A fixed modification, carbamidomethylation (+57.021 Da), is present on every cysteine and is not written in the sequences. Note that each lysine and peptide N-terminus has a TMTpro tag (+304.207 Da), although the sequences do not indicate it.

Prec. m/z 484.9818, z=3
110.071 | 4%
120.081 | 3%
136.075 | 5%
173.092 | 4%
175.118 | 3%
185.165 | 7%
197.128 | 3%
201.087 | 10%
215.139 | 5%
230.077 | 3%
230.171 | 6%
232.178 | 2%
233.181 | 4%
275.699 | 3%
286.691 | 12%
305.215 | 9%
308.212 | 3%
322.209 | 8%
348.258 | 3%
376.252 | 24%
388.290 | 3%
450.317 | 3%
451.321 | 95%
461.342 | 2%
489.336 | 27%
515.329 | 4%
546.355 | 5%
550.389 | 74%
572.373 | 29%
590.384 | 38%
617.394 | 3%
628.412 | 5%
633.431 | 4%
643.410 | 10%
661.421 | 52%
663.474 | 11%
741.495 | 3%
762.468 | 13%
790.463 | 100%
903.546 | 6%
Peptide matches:
1. ALTAEIVK [99%]
Modified residues: only the fixed ones
Monoisotopic mass: 1451.9209 Da
Bonds covered: 7 of 7
From protein: Lon protease homolog, mitochondrial (LONP1, P36776)
Location: 291-298
Species: Homo sapiens
Observed mass: 1451.924 Da
Residues whose order the peaks leave open: none
Assigned peaks:
- b5, 790.463
- y1, 451.321
- y2, 550.389
- b4, 661.421
- b3, 590.384
- b3-H2O, 572.373
- b2, 489.336
- b1, 376.252
- a5, 762.468
- y3, 663.474
- internal-AE, 201.087
- b4-H2O, 643.410
- tag ion, 305.215
- b6, 903.546
- internal-LT, 215.139
- a4, 633.431
- internal-TA, 173.092
- internal-LT-H2O, 197.128
- a1, 348.258
- y2²⁺, 275.699
- a2, 461.342

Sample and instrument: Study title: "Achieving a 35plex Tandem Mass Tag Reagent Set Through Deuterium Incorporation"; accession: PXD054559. Organism: Homo sapiens. Conditions of this sample: material: cells. Proteins were proteolysed with trypsin. Fragmentation by HCD.